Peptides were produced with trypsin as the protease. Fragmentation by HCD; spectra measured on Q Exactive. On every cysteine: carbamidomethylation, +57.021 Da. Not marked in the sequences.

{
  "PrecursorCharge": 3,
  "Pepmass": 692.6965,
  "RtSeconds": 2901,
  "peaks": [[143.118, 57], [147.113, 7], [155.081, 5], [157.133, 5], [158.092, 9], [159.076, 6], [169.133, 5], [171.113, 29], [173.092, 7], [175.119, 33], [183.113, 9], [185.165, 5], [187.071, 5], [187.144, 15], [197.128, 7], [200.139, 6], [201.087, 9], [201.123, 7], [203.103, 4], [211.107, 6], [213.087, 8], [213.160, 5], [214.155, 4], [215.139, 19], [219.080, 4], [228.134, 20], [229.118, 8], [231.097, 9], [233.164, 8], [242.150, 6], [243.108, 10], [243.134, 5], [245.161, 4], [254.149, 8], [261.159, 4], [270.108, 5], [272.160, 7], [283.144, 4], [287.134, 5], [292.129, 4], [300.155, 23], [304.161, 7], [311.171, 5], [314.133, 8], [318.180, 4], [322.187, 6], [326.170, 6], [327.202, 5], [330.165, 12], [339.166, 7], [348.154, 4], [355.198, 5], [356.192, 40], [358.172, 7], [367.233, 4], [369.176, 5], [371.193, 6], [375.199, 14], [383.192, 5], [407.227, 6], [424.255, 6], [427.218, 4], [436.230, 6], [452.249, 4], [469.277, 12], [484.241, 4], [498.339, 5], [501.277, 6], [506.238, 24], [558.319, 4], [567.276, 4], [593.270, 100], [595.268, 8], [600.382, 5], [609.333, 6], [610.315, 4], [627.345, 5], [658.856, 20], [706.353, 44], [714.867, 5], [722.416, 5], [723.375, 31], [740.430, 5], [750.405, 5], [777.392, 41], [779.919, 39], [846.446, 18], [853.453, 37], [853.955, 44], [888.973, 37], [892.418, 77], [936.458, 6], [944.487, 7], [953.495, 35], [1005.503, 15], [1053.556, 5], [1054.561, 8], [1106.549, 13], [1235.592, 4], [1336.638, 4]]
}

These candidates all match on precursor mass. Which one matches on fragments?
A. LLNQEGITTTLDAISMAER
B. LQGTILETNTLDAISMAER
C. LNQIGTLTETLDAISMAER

Candidate C: LNQIGTLTETLDAISMAER.

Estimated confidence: highly likely, 90%
Fragment assignments: IG-CO internal = 143.118, y(1)-NH3 = 158.092, GT internal = 159.076, IG internal = 171.113, AE-CO internal = 173.092, y(1) = 175.119, IS-H2O internal = 183.113, DA internal = 187.071, TL-CO internal = 187.144, TL-H2O internal = 197.128, a(2) = 200.139, AE internal = 201.087, IS internal = 201.123, TE-CO internal = 203.103, b(2)-NH3 = 211.107, TE-H2O internal = 213.087, QI-CO internal = 214.155, TL internal = 215.139, SM internal = 219.080, b(2) = 228.134, LD internal = 229.118, TE internal = 231.097, QI internal = 242.150, NQ internal = 243.108, IGT-H2O internal = 254.149, IGT internal = 272.160, y(2)-NH3 = 287.134, LDA internal = 300.155, y(2) = 304.161, TLD internal = 330.165, b(3)-NH3 = 339.166, b(3) = 356.192, y(3)-NH3 = 358.172, y(3) = 375.199, b(4)-NH3 = 452.249, b(4) = 469.277, y(4) = 506.238, y(5) = 593.270, b(6)-H2O = 609.333, b(6)-NH3 = 610.315, b(6) = 627.345, y(6) = 706.353, b(7)-H2O = 722.416, b(7) = 740.430, y(7) = 777.392, y(8) = 892.418, b(9)-NH3 = 953.495, y(9) = 1005.503, b(10)-H2O = 1053.556, y(10) = 1106.549, y(11) = 1235.592, y(12) = 1336.638